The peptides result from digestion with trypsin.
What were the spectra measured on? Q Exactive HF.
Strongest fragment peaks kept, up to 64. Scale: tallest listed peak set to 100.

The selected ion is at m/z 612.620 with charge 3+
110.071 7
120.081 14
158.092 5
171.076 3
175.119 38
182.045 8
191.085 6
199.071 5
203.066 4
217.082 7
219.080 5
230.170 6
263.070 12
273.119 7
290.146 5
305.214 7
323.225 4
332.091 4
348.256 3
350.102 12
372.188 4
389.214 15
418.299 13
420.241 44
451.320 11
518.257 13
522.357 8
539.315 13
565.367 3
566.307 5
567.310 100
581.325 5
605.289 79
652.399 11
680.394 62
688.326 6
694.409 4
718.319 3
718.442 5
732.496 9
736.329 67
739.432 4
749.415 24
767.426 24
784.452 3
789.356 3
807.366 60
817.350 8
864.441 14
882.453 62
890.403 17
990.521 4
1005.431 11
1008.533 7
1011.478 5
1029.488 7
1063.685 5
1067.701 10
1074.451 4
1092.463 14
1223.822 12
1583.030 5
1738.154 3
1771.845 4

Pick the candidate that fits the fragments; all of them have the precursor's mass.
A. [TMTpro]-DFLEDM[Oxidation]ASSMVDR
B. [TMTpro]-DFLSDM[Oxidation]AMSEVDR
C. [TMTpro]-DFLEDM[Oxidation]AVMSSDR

B
How many b and y ions does each candidate match? 6 for A, 13 for B and 5 for C.

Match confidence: confident
Ions assigned: 120.081 -> imm(F), 158.092 -> y1-NH3+, 175.119 -> y1+, 191.085 -> int(M[Oxidation]A-CO), 199.071 -> int(SE-H2O), 203.066 -> int(SD), 217.082 -> int(SE), 219.080 -> int(M[Oxidation]A), 263.070 -> int(DM[Oxidation]), 273.119 -> y2-NH3+, 290.146 -> y2+, 305.214 -> intact tag, 332.091 -> int(SDM[Oxidation]-H2O), 350.102 -> int(SDM[Oxidation]), 372.188 -> y3-NH3+, 389.214 -> y3+, 420.241 -> b1+, 518.257 -> y4+, 539.315 -> a2+, 567.310 -> b2+, 605.289 -> y5+, 652.399 -> a3+, 680.394 -> b3+, 718.319 -> y6-H2O+, 736.329 -> y6+, 739.432 -> a4+, 749.415 -> b4-H2O+, 767.426 -> b4+, 789.356 -> y7-H2O+, 807.366 -> y7+, 864.441 -> b5-H2O+, 882.453 -> b5+, 890.403 -> y8-CH4SO+, 1005.431 -> y9-CH4SO+, 1011.478 -> b6-H2O+, 1029.488 -> b6+, 1092.463 -> y10-CH4SO+